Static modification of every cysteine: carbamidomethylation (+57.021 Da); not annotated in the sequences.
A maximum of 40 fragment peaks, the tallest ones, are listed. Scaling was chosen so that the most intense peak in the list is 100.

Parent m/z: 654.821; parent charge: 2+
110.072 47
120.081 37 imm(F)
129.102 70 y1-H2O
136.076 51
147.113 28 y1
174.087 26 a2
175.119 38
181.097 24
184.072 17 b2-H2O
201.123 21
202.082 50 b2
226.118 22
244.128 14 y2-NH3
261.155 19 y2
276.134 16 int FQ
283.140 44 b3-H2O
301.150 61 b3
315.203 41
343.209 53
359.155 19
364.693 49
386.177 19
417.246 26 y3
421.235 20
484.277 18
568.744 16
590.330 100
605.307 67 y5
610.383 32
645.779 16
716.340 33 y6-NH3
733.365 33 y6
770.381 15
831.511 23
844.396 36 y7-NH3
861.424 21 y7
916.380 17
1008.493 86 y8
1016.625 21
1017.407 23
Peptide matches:
  NSVFQQGMK[+27.9949]NK (high, 90%)
Chemical formula: C55H89N17O18S
Calculated mass: 1307.6292 Da
Bonds covered: 8 of 10
Measured neutral mass: 1307.627 Da
Order not fixed by the main ion series: N1-S2, G7-M8

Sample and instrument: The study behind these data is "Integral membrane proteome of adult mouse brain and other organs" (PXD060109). The sample material stems from Mus musculus. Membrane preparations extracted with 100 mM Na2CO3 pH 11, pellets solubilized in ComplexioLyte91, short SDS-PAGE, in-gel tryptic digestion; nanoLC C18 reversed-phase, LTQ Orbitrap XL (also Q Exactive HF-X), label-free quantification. Sample details: genotype: wild type; material: forebrain; extract: integral membrane fraction (carbonate-extracted); time: adult. The protein sample was treated with trypsin for digestion.